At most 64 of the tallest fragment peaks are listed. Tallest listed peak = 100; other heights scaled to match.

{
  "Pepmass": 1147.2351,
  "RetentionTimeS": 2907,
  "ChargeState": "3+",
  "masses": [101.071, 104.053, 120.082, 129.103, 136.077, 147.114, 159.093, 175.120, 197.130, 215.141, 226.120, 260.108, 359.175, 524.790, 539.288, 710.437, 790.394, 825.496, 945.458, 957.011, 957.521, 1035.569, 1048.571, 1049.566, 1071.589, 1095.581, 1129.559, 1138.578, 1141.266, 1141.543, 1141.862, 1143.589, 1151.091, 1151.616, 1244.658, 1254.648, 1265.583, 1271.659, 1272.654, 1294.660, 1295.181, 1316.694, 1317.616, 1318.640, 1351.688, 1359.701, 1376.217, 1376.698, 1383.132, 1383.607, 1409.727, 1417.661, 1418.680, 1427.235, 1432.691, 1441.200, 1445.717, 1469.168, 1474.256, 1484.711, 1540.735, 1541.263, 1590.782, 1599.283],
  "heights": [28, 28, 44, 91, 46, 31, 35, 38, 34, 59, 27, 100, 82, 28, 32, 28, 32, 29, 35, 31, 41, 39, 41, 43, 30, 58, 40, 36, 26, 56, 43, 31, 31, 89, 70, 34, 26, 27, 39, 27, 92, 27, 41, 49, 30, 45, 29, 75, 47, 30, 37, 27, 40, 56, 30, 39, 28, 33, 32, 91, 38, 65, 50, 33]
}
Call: ELDNDTYTWTMGVRQPLFTGFN[Deamidated]ILSTYQK, 70%; ELDNDTYTWTMGVRQ[Deamidated]PLFTGFNILSTYQK, 10%
The doubt is over which residue is modified.
Assignments (best match):
1295.181: y22^2+
129.103: y1-18
1151.616: y20^2+
1376.698: y23^2+
1244.658: y21^2+
215.141: a2
1427.235: y24^2+
1141.543: precursor-17^3+
1590.782: y27-17^2+
136.077: immonium Y
120.082: immonium F
957.521: y16^2+
1272.654: y11
1035.569: y18^2+
159.093: immonium W
945.458: b16-18^2+
1254.648: y11-18
1599.283: y27^2+
539.288: y4
147.114: y1
104.053: immonium M
101.071: immonium Q

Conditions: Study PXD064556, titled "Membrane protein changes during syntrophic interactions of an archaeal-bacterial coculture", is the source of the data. The study's record names Nitratidesulfovibrio vulgaris str. Hildenborough and Methanococcus maripaludis S2. Sample conditions: material: whole cells; medium: CCMA medium, anaerobic, 37 °C; time: stationary phase. The digestion used trypsin. Spectra were acquired by HCD fragmentation; the instrument was Orbitrap Exploris 480.